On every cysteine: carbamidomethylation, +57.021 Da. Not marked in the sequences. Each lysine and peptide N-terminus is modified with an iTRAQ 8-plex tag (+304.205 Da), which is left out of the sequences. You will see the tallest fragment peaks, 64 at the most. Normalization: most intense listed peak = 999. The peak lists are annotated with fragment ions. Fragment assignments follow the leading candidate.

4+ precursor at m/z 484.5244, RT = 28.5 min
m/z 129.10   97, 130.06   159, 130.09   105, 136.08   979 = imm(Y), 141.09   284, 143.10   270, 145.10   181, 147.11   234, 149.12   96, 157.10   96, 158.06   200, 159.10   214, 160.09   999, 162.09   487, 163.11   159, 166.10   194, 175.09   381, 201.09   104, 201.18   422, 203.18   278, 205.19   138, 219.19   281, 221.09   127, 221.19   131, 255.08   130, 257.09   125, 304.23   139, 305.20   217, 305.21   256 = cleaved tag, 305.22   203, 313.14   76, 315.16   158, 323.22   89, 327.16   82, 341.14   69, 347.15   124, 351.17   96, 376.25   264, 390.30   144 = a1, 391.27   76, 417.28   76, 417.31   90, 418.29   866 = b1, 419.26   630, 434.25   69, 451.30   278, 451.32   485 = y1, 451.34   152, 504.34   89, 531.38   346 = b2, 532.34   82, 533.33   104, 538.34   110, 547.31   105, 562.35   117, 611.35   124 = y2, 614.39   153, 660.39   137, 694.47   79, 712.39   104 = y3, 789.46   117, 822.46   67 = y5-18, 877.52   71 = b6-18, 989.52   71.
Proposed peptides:
#1 IIYGGSVTGATCK [very likely]
PTMs: only the fixed ones
Formula: C71[13C]14H143N21[15N]2O25S
Precursor error: -3.7 ppm
Bonds covered: 5 of 12
Species: Mus musculus

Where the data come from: Source organism: Mus musculus. Recorded for this sample: material: cultured fibroblast cells; time: 24 h treatment; medium: DMEM with 10% fetal bovine serum; mixed in run: normal NIH-3T3 and Ras-transformed NIH-3T3 cells treated with vehicle (DMSO), geldanamycin, PU-H71 or pochoxime A. Cleavage enzyme: trypsin. Acquired on TripleTOF 5600.